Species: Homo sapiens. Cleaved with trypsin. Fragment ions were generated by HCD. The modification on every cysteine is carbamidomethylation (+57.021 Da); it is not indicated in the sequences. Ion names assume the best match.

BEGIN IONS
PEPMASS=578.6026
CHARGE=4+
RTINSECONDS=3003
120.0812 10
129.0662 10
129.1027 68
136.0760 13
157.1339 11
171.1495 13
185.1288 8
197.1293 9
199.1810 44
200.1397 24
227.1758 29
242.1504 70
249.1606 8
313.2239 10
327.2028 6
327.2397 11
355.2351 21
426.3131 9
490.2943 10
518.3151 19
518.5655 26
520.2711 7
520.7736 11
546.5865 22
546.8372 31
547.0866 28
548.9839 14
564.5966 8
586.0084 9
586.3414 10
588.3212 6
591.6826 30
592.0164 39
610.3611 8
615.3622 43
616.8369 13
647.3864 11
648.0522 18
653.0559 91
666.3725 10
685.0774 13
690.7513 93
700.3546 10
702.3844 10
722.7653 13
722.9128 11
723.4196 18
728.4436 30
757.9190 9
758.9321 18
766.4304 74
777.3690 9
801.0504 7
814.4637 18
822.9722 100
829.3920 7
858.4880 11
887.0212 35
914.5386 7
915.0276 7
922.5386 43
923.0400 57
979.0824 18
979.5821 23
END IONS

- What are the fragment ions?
  129.07 is b2; 129.10 is y1-H2O; 136.08 is imm. Y; 157.13 is int(AI-CO); 185.13 is int(AI); 197.13 is int(VP); 199.18 is int(II-CO); 200.14 is int(AK); 227.18 is int(II); 242.15 is b3; 313.22 is int(LAK); 327.24 is a4; 355.24 is b4; 518.32 is y18^4; 518.57 is y18^4 M+1; 546.59 is y19^4; 546.84 is y19^4 M+1; 547.09 is y19^4 M+2; 548.98 is y14^3; 591.68 is y15^3; 592.02 is y15^3 M+1; 615.36 is y16^3; 616.84 is y10^2; 653.06 is y17^3; 666.37 is y11^2; 690.75 is y18^3; 722.91 is y12^2; 723.42 is y12^2 M+1; 728.44 is y19^3; 757.92 is y13-NH3^2; 766.43 is y13^2; 814.46 is y14-NH3^2; 822.97 is y14^2; 887.02 is y15^2; 922.54 is y16^2; 923.04 is y16^2 M+1; 979.08 is y17^2; 979.58 is y17^2 M+1

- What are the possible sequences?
  GAIILAKLSIVPVRRGYWGNK
Reliability: secure, 99%